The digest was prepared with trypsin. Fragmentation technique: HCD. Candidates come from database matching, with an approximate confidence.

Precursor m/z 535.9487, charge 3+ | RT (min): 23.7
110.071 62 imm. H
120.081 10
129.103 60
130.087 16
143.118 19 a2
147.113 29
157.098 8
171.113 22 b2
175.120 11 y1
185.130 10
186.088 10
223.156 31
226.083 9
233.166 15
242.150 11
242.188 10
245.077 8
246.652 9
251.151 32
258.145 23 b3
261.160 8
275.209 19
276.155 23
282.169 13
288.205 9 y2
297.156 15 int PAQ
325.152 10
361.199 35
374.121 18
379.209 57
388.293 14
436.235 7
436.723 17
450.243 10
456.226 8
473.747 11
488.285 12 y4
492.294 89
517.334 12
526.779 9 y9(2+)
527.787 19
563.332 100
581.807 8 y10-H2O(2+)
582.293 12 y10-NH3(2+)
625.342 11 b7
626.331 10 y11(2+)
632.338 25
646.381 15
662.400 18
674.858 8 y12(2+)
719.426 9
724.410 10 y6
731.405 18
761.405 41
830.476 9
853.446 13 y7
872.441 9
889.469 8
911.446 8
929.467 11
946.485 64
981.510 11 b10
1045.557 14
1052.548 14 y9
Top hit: VASPAQAQEVHAELR 99%
Monoisotopic mass: 1604.8271 Da | Intensity explained: 22% | Bond coverage: 11 of 14 | Order taken from the database: V1-A2, A5-Q6, A12-E13